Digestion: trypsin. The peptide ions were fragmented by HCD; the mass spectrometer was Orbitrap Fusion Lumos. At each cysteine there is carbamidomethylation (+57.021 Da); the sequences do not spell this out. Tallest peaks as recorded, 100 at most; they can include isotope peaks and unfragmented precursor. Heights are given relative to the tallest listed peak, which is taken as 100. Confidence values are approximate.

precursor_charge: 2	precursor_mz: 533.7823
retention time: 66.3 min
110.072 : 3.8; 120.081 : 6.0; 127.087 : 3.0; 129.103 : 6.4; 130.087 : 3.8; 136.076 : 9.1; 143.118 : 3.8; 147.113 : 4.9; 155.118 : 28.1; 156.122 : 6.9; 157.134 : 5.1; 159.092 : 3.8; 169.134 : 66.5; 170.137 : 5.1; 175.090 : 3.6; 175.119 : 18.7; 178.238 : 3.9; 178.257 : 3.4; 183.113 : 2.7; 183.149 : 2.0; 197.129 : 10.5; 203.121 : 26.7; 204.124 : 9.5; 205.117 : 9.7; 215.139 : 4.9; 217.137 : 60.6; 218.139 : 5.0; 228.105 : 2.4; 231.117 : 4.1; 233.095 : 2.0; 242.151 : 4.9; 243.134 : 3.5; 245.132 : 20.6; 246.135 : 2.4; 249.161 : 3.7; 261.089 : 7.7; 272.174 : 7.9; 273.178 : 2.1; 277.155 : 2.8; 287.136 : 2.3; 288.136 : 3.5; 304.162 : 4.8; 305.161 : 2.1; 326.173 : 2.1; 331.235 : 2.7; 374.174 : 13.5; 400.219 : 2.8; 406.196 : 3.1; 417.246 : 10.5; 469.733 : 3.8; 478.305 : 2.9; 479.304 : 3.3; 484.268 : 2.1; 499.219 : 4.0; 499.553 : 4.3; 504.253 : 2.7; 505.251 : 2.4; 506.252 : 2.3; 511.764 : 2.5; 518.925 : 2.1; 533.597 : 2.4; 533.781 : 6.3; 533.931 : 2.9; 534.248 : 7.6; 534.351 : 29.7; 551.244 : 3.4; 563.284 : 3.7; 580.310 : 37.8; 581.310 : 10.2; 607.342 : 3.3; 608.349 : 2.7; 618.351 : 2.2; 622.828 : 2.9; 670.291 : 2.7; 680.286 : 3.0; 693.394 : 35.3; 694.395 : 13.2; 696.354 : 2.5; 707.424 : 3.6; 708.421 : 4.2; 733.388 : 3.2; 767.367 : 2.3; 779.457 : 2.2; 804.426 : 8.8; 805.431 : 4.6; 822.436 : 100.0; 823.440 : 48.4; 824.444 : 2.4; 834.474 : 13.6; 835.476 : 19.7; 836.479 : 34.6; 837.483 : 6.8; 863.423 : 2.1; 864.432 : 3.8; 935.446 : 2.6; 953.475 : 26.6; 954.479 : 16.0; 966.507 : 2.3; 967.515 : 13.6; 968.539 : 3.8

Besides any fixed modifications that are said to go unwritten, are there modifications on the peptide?
No, nothing to report.

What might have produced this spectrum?
LMEIYLER (very strong, 99%)

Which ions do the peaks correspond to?
immonium Y	136.076
y1	175.119
internal-EI-CO	215.139
a2	217.137
a2 iso1	218.139
internal-ME-CO	233.095
internal-EI	243.134
b2	245.132
b2 iso1	246.135
internal-IY-CO	249.161
internal-ME	261.089
internal-IY	277.155
y2-NH3	287.136
y2	304.162
b3	374.174
y3-NH3	400.219
internal-EIY	406.196
y3	417.246
precursor^2	533.781
y4-NH3	563.284
y4	580.310
y4 iso1	581.310
y5	693.394
y5 iso1	694.395
y6-H2O	804.426
y6-H2O iso1	805.431
y6	822.436
y6 iso1	823.440
y6 iso2	824.444
y7	953.475
y7 iso1	954.479
Further peaks fit a co-eluting peptide: VMGAVEFLAK [z=2] - y1 147.113, b2 231.117, b3 288.136, y3 331.235, y4 478.305, y5 607.342, y8 834.474